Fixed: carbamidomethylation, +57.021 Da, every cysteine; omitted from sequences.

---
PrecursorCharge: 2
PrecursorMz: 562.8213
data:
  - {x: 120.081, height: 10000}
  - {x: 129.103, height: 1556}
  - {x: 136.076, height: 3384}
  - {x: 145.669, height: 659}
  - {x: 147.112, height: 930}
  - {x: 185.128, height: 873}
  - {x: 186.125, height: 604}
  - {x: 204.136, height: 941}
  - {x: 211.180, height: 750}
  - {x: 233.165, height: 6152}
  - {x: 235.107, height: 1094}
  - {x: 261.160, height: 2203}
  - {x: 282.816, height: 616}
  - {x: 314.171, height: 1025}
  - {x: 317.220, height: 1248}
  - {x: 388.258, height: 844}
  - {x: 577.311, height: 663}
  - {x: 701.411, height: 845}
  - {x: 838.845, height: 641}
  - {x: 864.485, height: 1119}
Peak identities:
- imm F, 120.081
- a(2), 233.165
- imm Y, 136.076
- b(2), 261.160
- y(1)-H2O, 129.103
- y(3), 317.220
- y(8), 864.485
- int(YA), 235.107
- int(ALE), 314.171
- y(2), 204.136
- y(1), 147.112
- int(AL), 185.128
- y(7), 701.411
- y(4), 388.258
- y(2)-H2O, 186.125
ID: IFYALEAIGK (0.99)
PTMs: none
Cleavages seen: 6 of 9
From protein: Thiol:disulfide interchange protein (H16_A0161, Q0KFA8)
Position in protein: 97-106

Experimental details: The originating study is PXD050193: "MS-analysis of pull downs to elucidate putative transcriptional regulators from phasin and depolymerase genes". The sample analysed here came from Cupriavidus necator H16. Conditions of this sample: strain: Re2058/pCB113 (derived from H16); material: promoter pull-down eluate from crude protein extract; medium: mineral salts medium with canola oil and urea; treatment: promoter DNA pull-down. The digesting enzyme was trypsin. Acquisition was done on Q Exactive HF. Charge deconvolution was applied to those fragments whose charge was readable.